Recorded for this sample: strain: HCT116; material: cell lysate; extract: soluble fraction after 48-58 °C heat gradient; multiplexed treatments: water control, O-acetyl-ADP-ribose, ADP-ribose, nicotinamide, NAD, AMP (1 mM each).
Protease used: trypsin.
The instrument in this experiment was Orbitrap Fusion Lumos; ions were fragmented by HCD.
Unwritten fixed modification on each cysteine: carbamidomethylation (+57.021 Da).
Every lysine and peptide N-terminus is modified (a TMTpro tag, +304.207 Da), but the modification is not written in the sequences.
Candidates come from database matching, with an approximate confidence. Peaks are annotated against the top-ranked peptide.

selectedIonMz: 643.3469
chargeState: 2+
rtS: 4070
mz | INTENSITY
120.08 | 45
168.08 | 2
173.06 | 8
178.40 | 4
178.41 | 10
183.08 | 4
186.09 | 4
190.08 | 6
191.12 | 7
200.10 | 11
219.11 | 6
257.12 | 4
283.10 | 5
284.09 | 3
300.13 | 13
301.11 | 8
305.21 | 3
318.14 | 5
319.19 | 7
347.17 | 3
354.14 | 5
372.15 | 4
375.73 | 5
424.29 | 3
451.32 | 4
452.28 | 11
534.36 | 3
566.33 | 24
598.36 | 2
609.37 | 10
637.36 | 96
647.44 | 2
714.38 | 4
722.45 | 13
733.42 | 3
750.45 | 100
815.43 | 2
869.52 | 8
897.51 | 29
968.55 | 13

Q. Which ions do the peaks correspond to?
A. 750.45 -> b4, 637.36 -> b3, 120.08 -> Imm-F, 897.51 -> b5, 566.33 -> b2, 722.45 -> a4, 300.13 -> y3-H2O, 968.55 -> b6, 452.28 -> b1, 200.10 -> int(AQ), 609.37 -> a3, 173.06 -> y2-NH3, 301.11 -> y3-NH3, 869.52 -> a5, 191.12 -> int(FA-CO), 219.11 -> int(FA), 190.08 -> y2, 318.14 -> y3, 372.15 -> y4-NH3, 186.09 -> int(NA), 257.12 -> int(AQG), 305.21 -> intact tag, 347.17 -> int(FAQ), 424.29 -> a1, 733.42 -> b4-NH3

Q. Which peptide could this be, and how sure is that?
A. FNALFAQGN - 99%

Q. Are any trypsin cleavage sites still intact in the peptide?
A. Zero.

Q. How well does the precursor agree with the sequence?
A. Theoretical m/z 643.3466; mass error +0.4 ppm.